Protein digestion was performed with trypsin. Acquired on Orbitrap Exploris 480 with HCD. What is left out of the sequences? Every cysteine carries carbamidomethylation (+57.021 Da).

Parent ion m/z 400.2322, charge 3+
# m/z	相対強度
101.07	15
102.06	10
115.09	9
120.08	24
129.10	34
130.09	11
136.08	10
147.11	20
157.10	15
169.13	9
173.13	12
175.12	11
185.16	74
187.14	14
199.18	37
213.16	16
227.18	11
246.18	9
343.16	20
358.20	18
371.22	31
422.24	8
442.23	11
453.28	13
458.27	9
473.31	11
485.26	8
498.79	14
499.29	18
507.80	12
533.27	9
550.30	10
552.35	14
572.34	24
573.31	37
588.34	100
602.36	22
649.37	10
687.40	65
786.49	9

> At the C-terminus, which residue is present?
The residue is lysine (K).

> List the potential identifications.
1. SPVEALGEIRK (prob. 99%)

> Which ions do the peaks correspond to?
129.10: y1-H2O+; 371.22: y10+++; 602.36: y5+; 147.11: y1+; 499.29: y9-H2O++ M+1; 157.10: a2+; 498.79: y9-H2O++; 507.80: y9++; 130.09: y1-NH3+; 102.06: imm E; 786.49: y7+; 458.27: y8++
Another precursor seems to contribute: NKPLVVQFQK (3+), giving 422.24: y3+; 453.28: b4+; 550.30: y4+; 552.35: b5+; 649.37: y5+